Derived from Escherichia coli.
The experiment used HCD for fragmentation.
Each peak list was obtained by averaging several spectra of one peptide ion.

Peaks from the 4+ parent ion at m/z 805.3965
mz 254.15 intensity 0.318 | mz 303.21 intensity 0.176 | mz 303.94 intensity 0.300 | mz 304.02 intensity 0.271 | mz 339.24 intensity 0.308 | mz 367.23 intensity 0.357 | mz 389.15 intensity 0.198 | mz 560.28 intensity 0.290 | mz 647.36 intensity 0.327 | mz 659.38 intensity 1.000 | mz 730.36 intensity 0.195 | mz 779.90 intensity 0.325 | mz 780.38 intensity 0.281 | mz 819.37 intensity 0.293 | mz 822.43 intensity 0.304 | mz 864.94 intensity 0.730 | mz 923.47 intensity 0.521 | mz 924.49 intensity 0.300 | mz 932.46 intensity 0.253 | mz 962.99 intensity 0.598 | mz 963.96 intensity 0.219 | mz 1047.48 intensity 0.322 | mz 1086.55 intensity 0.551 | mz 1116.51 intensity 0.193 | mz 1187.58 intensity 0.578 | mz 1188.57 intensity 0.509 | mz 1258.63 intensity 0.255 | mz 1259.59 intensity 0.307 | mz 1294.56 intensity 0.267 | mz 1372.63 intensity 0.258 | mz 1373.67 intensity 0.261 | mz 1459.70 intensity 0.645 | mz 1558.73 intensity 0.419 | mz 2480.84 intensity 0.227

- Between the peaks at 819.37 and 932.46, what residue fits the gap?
  The observed gap, 113.09, agrees with the residue mass of leucine or isoleucine (L/I), 113.08.

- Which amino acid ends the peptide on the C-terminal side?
  Arginine, i.e. R.

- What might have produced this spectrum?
  KTGC[+57.0215]LVC[+57.0215]LDSC[+57.0215]PVGIVSNATYTYGAVEKR, confident, 99%

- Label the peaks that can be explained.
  {"y2 +KR": 303.21, "y6": 659.38, "y7 +Y": 822.43, "y8 +T": 923.47, "y9 +Y": 1086.55, "y10 +T": 1187.58, "y11 +A": 1258.63, "y12 +N": 1372.63, "y13 +S": 1459.70, "y13++": 730.36, "y14 +V": 1558.73, "y14++": 779.90, "y16++ +GI": 864.94, "y18++ +PV": 962.99, "b5": 560.28, "b7 +VC[+57.0215]": 819.37, "b8 +L": 932.46, "b9 +D": 1047.48, "b11 +SC[+57.0215]": 1294.56, "b10-H2O": 1116.51, "int. PVG": 254.15, "int. PVGI": 367.23, "int. C[+57.0215]LD": 389.15, "y10 13C": 1188.57}